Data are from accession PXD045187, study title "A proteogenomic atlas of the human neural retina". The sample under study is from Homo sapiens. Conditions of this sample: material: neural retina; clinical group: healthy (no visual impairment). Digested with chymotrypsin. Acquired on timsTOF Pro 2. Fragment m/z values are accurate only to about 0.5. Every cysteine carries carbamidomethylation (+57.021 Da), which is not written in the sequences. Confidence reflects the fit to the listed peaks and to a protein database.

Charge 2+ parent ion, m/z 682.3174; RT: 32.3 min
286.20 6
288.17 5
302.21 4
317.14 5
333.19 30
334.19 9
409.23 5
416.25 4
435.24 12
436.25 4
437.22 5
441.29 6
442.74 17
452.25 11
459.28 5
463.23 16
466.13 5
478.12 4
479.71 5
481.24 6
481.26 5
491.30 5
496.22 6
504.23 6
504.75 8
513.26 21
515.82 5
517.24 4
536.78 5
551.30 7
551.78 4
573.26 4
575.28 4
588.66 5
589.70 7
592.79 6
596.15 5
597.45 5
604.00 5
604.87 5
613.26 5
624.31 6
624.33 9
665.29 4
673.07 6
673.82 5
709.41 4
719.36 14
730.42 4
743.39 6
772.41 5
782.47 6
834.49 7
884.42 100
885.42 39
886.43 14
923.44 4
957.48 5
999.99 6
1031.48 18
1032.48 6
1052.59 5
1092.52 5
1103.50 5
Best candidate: ANFFPYGDASKF
Estimated probability: 90%
Elemental formula: C66H86N14O18 | Error: -3.1 ppm | Stretches of unproven order: A1-F3, P5-Y6, G7-D8, A9-F12
Fragment matches: 452.25 [y4] | 624.33 [y6] | 884.42 [y8] | 442.74 [y8^2] | 1031.48 [y9] | 333.19 [b3] | 435.24 [y4-NH3] | 463.23 [b4-NH3] | 436.25 [y4-NH3 13C] | 885.42 [y8 13C] | 1032.48 [y9 13C]